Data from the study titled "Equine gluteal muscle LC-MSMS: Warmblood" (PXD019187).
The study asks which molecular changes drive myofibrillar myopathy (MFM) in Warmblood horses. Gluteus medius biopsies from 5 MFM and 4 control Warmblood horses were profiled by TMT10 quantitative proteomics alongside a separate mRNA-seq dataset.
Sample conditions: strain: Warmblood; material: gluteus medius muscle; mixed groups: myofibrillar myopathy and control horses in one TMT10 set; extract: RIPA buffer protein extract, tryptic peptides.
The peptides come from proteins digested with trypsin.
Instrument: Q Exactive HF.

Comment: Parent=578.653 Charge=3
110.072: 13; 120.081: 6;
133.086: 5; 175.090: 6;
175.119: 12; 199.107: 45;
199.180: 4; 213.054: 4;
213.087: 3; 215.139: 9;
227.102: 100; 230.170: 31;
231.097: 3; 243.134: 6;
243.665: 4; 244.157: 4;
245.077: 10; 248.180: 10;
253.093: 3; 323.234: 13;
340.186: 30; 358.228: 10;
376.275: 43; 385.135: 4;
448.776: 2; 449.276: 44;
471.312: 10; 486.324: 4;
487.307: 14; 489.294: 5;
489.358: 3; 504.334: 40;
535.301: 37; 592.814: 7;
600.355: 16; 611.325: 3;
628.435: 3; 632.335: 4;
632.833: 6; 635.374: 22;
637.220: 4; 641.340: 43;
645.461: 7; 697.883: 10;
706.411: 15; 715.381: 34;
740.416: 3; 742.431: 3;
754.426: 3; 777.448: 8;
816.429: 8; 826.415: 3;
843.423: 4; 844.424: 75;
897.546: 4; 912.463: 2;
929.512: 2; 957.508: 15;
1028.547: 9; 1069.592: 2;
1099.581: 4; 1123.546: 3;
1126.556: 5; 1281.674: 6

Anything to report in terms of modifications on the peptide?
Yes, modified as follows: a TMT 6/10/11-plex tag on the N-terminus and a TMT 6/10/11-plex tag on K11.

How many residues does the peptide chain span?
The peptide is 11 residues long.

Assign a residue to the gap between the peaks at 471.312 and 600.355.
Difference 129.043, in line with glutamate (E) (residue mass 129.043).

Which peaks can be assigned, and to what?
376.28 y1 | 504.33 y2 | 635.37 y3 | 706.41 y4 | 777.45 y5 | 358.23 b1 | 471.31 b2 | 600.36 b3 | 715.38 b4 | 844.42 b5 | 957.51 b6 | 1028.55 b7 | 1099.58 b8 | 486.32 y2-H2O | 487.31 y2-NH3 | 244.16 y2-NH3^2+ | 826.42 b5-H2O | 816.43 a5 | 929.51 a6 | 230.17 cleaved tag

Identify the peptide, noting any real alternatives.
[TMT6plex]-QLEDELAAMQK[TMT6plex] (confidence 0.99)